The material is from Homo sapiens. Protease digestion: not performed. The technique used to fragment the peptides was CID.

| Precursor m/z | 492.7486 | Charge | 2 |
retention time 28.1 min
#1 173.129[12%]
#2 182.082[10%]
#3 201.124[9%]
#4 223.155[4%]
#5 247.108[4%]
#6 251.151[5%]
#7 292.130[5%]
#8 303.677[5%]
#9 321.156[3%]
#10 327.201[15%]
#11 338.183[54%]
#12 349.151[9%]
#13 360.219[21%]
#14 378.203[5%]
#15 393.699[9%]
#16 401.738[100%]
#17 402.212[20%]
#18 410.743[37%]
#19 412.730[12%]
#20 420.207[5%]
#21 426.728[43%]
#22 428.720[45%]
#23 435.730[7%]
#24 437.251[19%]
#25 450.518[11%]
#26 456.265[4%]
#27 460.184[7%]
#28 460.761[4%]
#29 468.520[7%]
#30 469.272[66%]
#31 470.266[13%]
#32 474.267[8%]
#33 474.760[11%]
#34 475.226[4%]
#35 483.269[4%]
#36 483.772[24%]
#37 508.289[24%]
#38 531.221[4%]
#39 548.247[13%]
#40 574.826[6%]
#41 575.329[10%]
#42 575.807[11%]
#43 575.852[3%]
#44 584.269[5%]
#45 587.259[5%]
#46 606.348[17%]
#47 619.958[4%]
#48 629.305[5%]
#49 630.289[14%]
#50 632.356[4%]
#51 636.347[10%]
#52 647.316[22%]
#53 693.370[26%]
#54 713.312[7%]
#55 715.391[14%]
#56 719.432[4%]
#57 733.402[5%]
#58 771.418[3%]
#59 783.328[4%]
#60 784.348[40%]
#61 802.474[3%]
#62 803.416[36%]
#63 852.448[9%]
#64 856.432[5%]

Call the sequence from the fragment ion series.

A precursor at m/z 492.7486 with charge 2+ means a neutral mass of 983.483 Da.

y series, C-terminal residue first, counted from water plus a proton (19.018):
y1 182.082: +163.064 = Y
y2 338.183: +156.101 = R
y3 437.251: +99.068 = V
y4 508.289: +71.038 = A
y5 636.347: +128.058 = Q
y6 693.370: +57.023 = G
y7 856.432: +163.062 = Y
MH+ minus the last y ion: 128.06 = a gap that could be Q, or A + G

We read the b series from the N-terminus, starting from a proton (1.007):
b ion 292.130: +291.123 = a gap that could be Q + Y
b ion 349.151: +57.021 = G
b ion 548.247: +199.096 = a gap that could be A + Q
b ion 647.316: +99.069 = V
b ion 803.416: +156.100 = R
Last b ion to whole peptide (MH+, less water): 163.06 = Y

So far the sequence reads <gap 128.06>YGQAVRY, with masses in place of the unread parts.

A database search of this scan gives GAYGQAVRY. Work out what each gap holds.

GA accounts for the 128.06 gap (calc. 128.059).
Calculated mass 983.482 Da; observed 983.483 Da.

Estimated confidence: 99%
What each peak is: 182.082 [y1] | 292.130 [b3] | 321.156 [y2-NH3] | 338.183 [y2] | 349.151 [b4] | 393.699 [b8-NH3++] | 402.212 [b8++] | 420.207 [y7-NH3++] | 428.720 [y7++] | 437.251 [y3] | 460.184 [b5-NH3] | 508.289 [y4] | 531.221 [b6-NH3] | 548.247 [b6] | 629.305 [b7-H2O] | 630.289 [b7-NH3] | 636.347 [y5] | 647.316 [b7] | 693.370 [y6] | 803.416 [b8] | 856.432 [y7]